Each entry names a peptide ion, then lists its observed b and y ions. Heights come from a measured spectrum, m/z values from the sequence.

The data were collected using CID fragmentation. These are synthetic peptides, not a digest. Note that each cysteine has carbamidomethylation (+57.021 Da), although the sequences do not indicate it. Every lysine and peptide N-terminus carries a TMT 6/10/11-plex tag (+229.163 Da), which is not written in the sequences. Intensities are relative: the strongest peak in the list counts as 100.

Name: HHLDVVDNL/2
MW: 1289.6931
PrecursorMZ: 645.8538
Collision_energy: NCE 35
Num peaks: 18
246.14 2 y2
361.17 2 y3
367.23 17 b1
416.24 22 b5(2+)
460.24 2 y4
465.77 16 b6(2+)
504.29 5 b2
523.29 47 b7(2+)
559.31 5 y5
580.31 100 b8(2+)
617.37 8 b3
674.34 5 y6
732.40 7 b4
787.42 1 y7
831.47 12 b5
924.48 2 y8
930.54 11 b6
1045.56 5 b7

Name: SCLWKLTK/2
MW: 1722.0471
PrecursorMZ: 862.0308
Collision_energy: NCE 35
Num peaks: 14
317.20 4 b1
376.28 100 y1
477.32 39 y2
567.38 24 y5(2+)
590.41 51 y3
623.92 27 y6(2+)
674.40 15 b7(2+)
703.93 38 y7(2+)
776.40 52 b4
947.67 30 y4
1133.65 46 b5
1246.83 32 y6
1347.79 30 b7
1406.86 8 y7

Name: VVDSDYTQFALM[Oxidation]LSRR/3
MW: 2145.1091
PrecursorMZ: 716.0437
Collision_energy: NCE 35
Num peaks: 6
543.33 60 b3
701.37 100 y11(2+)
745.39 80 b5
802.40 80 y13(2+)
909.45 40 y15(2+)
986.51 40 b15(2+)

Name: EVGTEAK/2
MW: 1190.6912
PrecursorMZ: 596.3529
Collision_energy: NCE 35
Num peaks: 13
339.21 6 y4(2+)
359.21 100 b1
376.28 99 y1
447.31 91 y2
458.28 64 b2
515.30 45 b3
576.36 41 y3
616.35 20 b4
677.40 29 y4
734.42 94 y5
745.39 62 b5
816.43 85 b6
833.49 95 y6

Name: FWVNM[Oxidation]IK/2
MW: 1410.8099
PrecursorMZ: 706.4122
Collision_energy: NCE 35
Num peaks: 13
375.72 5 y4(2+)
376.28 77 y1
377.24 85 b1
489.36 27 y2
563.32 74 b2
636.40 16 y3
662.39 100 b3
750.44 65 y4
776.43 20 b4
849.51 28 y5
923.46 17 b5
1035.59 94 y6
1036.55 60 b6

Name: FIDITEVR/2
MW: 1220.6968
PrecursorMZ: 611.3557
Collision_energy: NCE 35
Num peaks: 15
175.12 4 y1
274.19 84 y2
377.24 15 b1
403.23 3 y3
423.24 7 y7(2+)
490.32 15 b2
504.28 6 y4
605.35 90 b3
617.36 56 y5
718.43 13 b4
732.39 10 y6
819.48 14 b5
845.47 21 y7
948.52 100 b6
1047.59 18 b7

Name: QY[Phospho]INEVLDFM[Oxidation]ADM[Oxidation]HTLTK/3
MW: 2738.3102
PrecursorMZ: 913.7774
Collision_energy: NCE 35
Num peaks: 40
346.23 5 y4(2+)
358.23 5 b1
376.28 58 y1
414.76 15 y5(2+)
477.32 58 y2
488.28 33 y6(2+)
545.79 12 y7(2+)
581.31 20 y8(2+)
590.41 73 y3
601.26 12 b2
654.83 18 y9(2+)
691.46 93 y4
714.34 30 b3
728.36 58 y10(2+)
785.88 38 y11(2+)
828.39 83 b4
842.42 35 y12(2+)
956.47 10 y14(2+)
957.43 53 b5
975.55 12 y6
1013.49 12 y15(2+)
1024.94 45 b14(2+)
1056.50 63 b6
1070.04 10 y16(2+)
1075.46 15 b15(2+)
1090.58 30 y7
1132.00 8 b16(2+)
1161.61 20 y8
1169.58 50 b7
1182.53 18 b17(2+)
1191.55 10 y17(2+)
1284.61 100 b8
1308.65 8 y9
1431.68 15 b9
1455.72 3 y10
1570.74 5 y11
1578.71 10 b10
1649.75 5 b11
1683.83 3 y12
1764.78 20 b12